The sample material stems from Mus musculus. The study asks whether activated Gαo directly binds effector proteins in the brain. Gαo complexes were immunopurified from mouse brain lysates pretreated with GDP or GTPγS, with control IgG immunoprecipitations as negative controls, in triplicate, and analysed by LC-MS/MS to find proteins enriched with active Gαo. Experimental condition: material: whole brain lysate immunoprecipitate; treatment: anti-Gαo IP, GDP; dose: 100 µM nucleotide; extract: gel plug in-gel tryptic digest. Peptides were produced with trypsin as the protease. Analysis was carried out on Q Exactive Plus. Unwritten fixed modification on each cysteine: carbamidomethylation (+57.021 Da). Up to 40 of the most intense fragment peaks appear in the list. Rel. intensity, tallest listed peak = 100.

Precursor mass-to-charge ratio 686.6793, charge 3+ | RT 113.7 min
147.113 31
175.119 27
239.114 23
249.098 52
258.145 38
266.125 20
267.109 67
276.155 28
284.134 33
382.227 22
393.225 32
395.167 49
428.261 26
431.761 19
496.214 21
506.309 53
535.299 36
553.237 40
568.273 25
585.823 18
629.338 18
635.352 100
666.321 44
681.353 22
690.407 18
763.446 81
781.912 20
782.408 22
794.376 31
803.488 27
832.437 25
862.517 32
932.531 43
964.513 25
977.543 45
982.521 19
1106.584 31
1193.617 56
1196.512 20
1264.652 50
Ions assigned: y1 175.119 | a2 239.114 | b2-H2O 249.098 | int KE 258.145 | int HQ 266.125 | b2 267.109 | y6++ 382.227 | y3 393.225 | b3 395.167 | y7++ 431.761 | b4 496.214 | y4 506.309 | b5 553.237 | y5 635.352 | b6 666.321 | y6 763.446 | y14++ 781.912 | y14++ isotope 782.408 | b7 794.376 | y15++ 832.437 | y7 862.517 | y8 977.543 | y9 1106.584 | y10 1193.617 | b11 1196.512 | y11 1264.652
Matches: {"(ac)-SHQTGIQASEDVKEIFAR": 0.99}
Modified residues: acetylation on the N-terminus; Intensity explained: 73%; Cleavages seen: 15 of 17; From protein: Twinfilin-1 (Twf1, Q91YR1); Location: 2-19; Neutral mass: 2057.016 Da; Order not shown by the fragments: S1-H2, F16-A17